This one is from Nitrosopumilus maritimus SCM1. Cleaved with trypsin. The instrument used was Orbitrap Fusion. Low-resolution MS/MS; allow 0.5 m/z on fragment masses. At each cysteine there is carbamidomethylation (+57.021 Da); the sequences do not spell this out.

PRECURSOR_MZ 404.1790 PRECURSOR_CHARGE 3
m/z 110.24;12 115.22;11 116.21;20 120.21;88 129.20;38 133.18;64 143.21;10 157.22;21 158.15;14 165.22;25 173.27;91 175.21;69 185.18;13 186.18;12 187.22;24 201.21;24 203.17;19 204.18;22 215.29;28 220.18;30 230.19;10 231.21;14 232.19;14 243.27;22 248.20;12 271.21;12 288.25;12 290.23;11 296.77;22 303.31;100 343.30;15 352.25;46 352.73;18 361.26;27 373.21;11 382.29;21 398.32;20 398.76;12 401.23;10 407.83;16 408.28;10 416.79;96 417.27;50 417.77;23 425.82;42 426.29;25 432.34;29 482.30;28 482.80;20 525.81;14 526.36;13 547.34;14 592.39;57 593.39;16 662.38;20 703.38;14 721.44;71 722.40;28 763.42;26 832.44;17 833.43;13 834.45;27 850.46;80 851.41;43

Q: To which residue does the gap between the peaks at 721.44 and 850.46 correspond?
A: Gap of 129.02 observed, consistent with residue mass 129.04 for glutamate (E).

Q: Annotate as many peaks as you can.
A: 175.21 y1; 303.31 y2; 432.34 y3; 592.39 y4; 296.77 y4^2+; 721.44 y5; 850.46 y6; 425.82 y6^2+; 482.30 y7^2+; 525.81 y8^2+; 248.20 b2; 157.22 y1-H2O; 133.18 a1; 220.18 a2; 361.26 b3 or y5^2+; 398.32 prec-H2O^3+; 593.39 y4 M+1; 722.40 y5 M+1; 851.41 y6 M+1

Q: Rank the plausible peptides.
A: CSLEECEKR (99%)

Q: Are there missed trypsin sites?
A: Missed after K8; count 1.

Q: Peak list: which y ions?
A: y1, y2, y3, y4, y5, y6, y7 and y8.

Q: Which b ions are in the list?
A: b2.